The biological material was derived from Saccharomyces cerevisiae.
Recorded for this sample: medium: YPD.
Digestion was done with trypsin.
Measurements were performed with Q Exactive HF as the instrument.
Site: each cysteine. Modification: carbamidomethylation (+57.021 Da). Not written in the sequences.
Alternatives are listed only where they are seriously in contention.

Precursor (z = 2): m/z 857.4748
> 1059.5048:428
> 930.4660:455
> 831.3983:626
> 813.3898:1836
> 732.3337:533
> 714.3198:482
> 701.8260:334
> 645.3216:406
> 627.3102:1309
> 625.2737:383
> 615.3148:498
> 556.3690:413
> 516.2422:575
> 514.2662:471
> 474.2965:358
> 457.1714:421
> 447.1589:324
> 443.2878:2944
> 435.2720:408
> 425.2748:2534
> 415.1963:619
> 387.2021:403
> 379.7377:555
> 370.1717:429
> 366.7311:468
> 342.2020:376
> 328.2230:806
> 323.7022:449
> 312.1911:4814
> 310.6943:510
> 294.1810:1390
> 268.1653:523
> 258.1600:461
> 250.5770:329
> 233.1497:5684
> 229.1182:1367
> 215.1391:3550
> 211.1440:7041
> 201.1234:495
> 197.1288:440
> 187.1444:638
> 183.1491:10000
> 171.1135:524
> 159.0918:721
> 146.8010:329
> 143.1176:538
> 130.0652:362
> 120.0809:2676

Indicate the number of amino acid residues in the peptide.
Residues: 16.

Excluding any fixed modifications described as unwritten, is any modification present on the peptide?
No, none.

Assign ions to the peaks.
y2 233.1497 | y4 443.2878 | y5 556.3690 | b2 171.1135 | b7 645.3216 | b8 831.3983 | b9 930.4660 | b10 1059.5048 | y2-H2O 215.1391 | y3-H2O 328.2230 | y4-H2O 425.2748 | b7-H2O 627.3102 | b8-H2O 813.3898 | a2 143.1176 | internal-PLT-H2O 294.1810 | internal-PLT 312.1911 | internal-EVL 342.2020 | internal-TWV 387.2021 | internal-WVE 415.1963 | internal-WVEV 514.2662 | internal-TWVE 516.2422 | Imm-W 159.0918

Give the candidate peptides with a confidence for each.
VASSQATWVEVLPLTL 99%

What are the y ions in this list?
y2, y4 and y5.

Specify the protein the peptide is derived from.
Phenylalanine--tRNA ligase beta subunit (FRS1, P15624), residues 395 to 410.